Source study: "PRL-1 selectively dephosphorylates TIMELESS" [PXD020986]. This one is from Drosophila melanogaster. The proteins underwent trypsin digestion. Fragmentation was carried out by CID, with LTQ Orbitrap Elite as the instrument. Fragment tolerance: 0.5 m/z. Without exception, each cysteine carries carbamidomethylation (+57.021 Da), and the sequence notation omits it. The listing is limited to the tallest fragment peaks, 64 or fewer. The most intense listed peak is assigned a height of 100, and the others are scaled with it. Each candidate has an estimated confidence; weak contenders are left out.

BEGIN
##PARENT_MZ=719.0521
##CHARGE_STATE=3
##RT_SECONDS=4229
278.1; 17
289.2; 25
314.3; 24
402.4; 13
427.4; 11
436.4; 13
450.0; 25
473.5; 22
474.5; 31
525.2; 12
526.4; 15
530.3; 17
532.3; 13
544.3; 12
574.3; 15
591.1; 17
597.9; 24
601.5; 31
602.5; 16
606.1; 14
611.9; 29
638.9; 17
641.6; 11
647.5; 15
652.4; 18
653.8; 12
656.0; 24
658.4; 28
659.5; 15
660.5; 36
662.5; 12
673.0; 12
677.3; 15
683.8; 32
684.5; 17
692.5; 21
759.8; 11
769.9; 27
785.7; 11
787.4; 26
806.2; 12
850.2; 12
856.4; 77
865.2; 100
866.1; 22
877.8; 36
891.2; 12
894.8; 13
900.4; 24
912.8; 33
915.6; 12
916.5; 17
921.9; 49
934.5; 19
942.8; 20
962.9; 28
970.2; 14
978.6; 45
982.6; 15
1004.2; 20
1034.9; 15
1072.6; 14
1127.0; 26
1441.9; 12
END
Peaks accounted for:
289.2  y2+
314.3  b3+
402.4  y3+
427.4  b4+
601.5  y5+
602.5  y5+ 13C
638.9  y11++
658.4  y6+
659.5  y6+ 13C
759.8  y13++
787.4  y7+
865.2  y15++
877.8  b16++
912.8  y16-H2O++
916.5  y8+
921.9  y16++
1034.9  y18++
Candidates, best first:
- SILLPIELCSIEEGQALNR (99%)
Modified residues: only the fixed ones | Calculated monoisotopic mass: 2154.1355 Da | Mass error: -0.5 ppm | Intensity explained: 33% | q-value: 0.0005 | Neutral mass: 2154.134 Da | Stretches of unproven order: P5-I6, E7-L8, C9-I11, Q15-A16, N18-R19